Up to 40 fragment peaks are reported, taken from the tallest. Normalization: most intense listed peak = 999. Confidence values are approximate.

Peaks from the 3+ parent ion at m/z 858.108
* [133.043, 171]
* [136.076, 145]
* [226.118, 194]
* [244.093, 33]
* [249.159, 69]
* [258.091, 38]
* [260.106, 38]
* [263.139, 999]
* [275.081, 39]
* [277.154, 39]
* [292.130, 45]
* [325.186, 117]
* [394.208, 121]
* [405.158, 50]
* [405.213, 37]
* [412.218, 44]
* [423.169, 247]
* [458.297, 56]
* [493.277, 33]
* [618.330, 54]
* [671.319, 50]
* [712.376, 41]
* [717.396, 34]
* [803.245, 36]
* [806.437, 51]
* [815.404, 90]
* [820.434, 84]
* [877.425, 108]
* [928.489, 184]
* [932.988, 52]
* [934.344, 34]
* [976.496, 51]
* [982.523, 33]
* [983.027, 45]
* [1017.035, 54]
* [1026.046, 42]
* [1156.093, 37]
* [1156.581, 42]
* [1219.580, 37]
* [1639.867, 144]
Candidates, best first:
- IYQTATHLPKVC[Carbamidomethyl]NIPQVSVC[Carbamidomethyl]PF - 0.90
Mods: carbamidomethylation on C12 and carbamidomethylation on C20
Formula: C116H182N30O32S2
Theoretical neutral mass: 2571.2978 Da
Share of listed intensity explained: 81%
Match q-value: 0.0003
Observed mass: 2571.302 Da
Residues whose order the peaks leave open: I1-Y2, T4-H7, P9-I14, P15-Q16, P21-F22
Annotation: 133.043 is imm C(cam) | 136.076 is imm Y | 226.118 is int(PQ) | 249.159 is a2 | 258.091 is int(C[Carbamidomethyl]P) | 260.106 is int(VC[Carbamidomethyl]) | 263.139 is y2 | 275.081 is int(C[Carbamidomethyl]N) | 277.154 is b2 | 292.130 is int(YQ) | 325.186 is int(NIP) | 405.158 is y3-H2O | 405.213 is b3 | 412.218 is int(PQVS) | 423.169 is y3 | 671.319 is int(PQVSVC[Carbamidomethyl]) | 712.376 is int(PKVC[Carbamidomethyl]NI) | 815.404 is b7 | 820.434 is b14^2+ | 928.489 is b8 | 932.988 is b16^2+ | 982.523 is b17^2+ | 983.027 is b17^2+ isotope | 1017.035 is b18-H2O^2+ | 1026.046 is b18^2+ | 1639.867 is b14

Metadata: The sample: organism: Brassica napus; material: rapeseed protein isolate; extract: alkaline extraction, acid precipitation, soluble at pH 7.2, ultrafiltration 3 kDa. Protein digestion was performed with trypsin. Instrument and fragmentation method: Orbitrap Exploris 480, HCD.